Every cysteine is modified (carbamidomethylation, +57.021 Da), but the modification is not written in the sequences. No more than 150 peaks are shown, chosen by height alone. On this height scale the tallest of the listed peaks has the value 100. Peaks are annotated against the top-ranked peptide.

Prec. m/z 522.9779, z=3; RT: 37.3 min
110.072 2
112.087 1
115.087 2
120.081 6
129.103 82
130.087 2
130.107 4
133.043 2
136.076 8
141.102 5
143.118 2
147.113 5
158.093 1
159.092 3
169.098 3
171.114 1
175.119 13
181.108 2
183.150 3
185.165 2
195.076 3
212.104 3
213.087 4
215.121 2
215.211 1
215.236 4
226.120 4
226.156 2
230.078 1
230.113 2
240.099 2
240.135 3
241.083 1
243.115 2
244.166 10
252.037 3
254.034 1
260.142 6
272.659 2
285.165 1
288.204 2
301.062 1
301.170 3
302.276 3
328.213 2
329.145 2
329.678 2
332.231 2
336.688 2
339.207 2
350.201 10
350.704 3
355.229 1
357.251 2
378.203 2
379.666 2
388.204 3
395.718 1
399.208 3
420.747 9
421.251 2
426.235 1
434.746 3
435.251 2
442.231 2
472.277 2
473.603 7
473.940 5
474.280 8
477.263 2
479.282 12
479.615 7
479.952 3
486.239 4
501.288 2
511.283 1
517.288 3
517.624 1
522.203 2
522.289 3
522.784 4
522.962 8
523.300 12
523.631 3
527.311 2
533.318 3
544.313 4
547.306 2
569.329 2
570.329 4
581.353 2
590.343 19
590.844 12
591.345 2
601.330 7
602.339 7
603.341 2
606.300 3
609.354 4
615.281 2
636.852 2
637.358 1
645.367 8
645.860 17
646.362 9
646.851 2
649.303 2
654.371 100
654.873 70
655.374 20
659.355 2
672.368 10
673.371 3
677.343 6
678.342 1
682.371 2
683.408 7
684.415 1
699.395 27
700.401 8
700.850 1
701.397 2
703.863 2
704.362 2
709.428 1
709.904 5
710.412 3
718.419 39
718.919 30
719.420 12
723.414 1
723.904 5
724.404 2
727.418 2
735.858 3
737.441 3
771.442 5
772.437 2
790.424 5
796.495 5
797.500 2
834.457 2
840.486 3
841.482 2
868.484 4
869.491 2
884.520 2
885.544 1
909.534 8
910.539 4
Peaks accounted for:
  147.113 y_1
  332.231 y_3
  544.313 y_5
  272.659 y_5^2
  601.330 y_6
  301.170 y_6^2
  672.368 y_7
  336.688 y_7^2
  771.442 y_8
  884.520 y_9
  727.418 y_14^2
  570.329 b_5
  683.408 b_6
  796.495 b_7
  129.103 y_1-H2O
  130.087 y_1-NH3
  654.371 y_13-H2O^2
  718.419 y_14-H2O^2
  339.207 b_3-H2O
  609.354 b_12-H2O^2
  226.120 int(AGP)
  329.145 int(DNV)
  442.231 int(DNVL)
  130.107 y_1-H2O M+1
  654.873 y_13-H2O^2 M+1
  655.374 y_13-H2O^2 M+2
  673.371 y_7 M+1
  684.415 b_6 M+1
  718.919 y_14-H2O^2 M+1
  719.420 y_14-H2O^2 M+2
  797.500 b_7 M+1
Best hit: IKDNVLLVAGPDKGK - 99%
PTMs: none
Elemental formula: C70H123N19O21
Bond coverage: 9 of 14
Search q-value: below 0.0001
Protein match: Uncharacterized protein (Esi_0144_0067, D7FKJ3)
Protein's organism: Ectocarpus siliculosus
Residues the ladder does not order: K2-V5, P11-D12, K13-G14

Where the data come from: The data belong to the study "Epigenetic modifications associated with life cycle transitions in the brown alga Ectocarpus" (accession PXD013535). Source species: Ectocarpus siliculosus. Sample conditions: strain: Ec32; material: histones from isolated nuclei; extract: acid-extracted histones, SDS-PAGE gel band, protease digest. The sample was digested using trypsin. Peptides were fragmented with HCD and the spectra were recorded on Q Exactive HF-X.